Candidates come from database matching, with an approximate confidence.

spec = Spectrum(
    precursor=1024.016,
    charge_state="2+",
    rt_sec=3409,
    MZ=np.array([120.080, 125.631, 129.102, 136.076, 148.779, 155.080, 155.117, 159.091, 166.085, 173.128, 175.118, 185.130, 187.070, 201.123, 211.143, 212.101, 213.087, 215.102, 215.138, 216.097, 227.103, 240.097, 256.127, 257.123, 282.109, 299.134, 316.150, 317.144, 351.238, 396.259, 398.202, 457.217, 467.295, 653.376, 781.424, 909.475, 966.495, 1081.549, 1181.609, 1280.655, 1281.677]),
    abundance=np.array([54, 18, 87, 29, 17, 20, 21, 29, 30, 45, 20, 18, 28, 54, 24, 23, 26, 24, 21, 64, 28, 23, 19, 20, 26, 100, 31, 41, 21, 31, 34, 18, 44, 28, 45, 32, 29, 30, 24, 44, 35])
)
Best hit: KGPIAWQQGNTVSQTVDAF - 90%
Formula: C91H139N25O29; Calculated monoisotopic mass: 2046.0171 Da; Share of listed intensity explained: 41%; Specificity: one end was not made by the enzyme; Residues whose order the peaks leave open: K1-I4, N10-T11, S13-A18
Peak labels: {"166.085": "y1", "396.259": "b4", "467.295": "b5", "653.376": "b6", "781.424": "b7", "909.475": "b8", "966.495": "b9", "1181.609": "b11", "1280.655": "b12", "299.134": "int(SQT-H2O)", "316.150": "int(TVD)", "317.144": "int(SQT)", "120.080": "Imm-F", "159.091": "Imm-W"}

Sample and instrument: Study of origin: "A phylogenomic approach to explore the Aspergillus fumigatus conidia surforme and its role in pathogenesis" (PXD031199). Trypsin shaving of 1e9 conidia for 5 min at 37 C, filtered, acidified, dried; nanoLC (C18, 90 min gradient) on Q Exactive HF, Top15 DDA, positive mode. The sample was digested using trypsin. MS used: Q Exactive HF.